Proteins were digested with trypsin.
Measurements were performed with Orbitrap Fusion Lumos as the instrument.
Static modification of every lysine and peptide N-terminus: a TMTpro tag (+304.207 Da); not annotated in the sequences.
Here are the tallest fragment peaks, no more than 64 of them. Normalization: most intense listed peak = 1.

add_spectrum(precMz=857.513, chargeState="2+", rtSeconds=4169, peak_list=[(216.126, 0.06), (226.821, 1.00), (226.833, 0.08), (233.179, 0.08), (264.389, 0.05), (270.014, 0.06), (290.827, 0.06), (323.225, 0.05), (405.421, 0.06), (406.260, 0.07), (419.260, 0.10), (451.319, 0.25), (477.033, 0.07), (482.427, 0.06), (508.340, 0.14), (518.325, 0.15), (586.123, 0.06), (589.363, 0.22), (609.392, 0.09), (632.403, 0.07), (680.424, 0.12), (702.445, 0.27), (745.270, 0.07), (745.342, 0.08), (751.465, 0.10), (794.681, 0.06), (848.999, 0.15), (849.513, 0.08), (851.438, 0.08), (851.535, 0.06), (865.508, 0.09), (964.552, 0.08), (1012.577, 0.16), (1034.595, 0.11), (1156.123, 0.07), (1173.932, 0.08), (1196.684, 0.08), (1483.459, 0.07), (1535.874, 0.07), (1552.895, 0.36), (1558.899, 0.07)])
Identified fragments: y1 at 451.319, y2 at 508.340, y3 at 609.392, y4 at 680.424, y5 at 751.465, y6 at 865.508, y7 at 1012.577, y9 at 1196.684, b1 at 419.260, b2 at 518.325, b3 at 589.363, b4 at 702.445, b5 at 849.513, b7 at 1034.595, prec-NH3++ at 848.999
Shortlist:
1) NVAIFNAATGK [99%]
Elemental formula: C65[13C]14H130N16[15N]4O21
Monoisotopic mass: 1713.0070 Da
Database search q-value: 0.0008